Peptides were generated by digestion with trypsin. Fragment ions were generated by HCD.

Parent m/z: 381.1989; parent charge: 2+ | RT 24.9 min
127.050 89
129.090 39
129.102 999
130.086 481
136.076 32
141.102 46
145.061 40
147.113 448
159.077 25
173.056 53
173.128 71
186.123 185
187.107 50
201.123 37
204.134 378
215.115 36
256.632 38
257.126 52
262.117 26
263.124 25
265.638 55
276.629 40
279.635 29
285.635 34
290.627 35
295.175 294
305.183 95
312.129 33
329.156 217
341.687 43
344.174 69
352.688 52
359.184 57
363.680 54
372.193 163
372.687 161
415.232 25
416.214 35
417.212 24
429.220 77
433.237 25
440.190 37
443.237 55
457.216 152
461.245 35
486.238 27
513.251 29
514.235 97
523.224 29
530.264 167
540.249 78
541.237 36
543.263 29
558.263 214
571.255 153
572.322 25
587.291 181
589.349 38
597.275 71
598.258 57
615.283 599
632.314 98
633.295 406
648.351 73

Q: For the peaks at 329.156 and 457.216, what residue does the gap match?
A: With a residue mass of 128.059, glutamine (Q) matches the gap of 128.060.

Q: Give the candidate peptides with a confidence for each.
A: GDRQTGK
Chance of being right: 99%

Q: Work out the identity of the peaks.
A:
129.102 → y1-H2O
130.086 → y1-NH3
145.061 → a2
147.113 → y1
159.077 → internal TG
173.056 → b2
186.123 → y2-H2O
187.107 → y2-NH3
204.134 → y2
279.635 → b5++
295.175 → y5++
305.183 → y3
312.129 → b3-NH3
329.156 → b3
344.174 → y6-NH3++
352.688 → y6++
372.193 → precursor-H2O++
372.687 → precursor-NH3++
415.232 → y4-H2O
416.214 → y4-NH3
429.220 → a4
433.237 → y4
440.190 → b4-NH3
443.237 → internal RQTG
457.216 → b4
530.264 → a5
540.249 → b5-H2O
541.237 → b5-NH3
558.263 → b5
587.291 → a6
597.275 → b6-H2O
598.258 → b6-NH3
615.283 → b6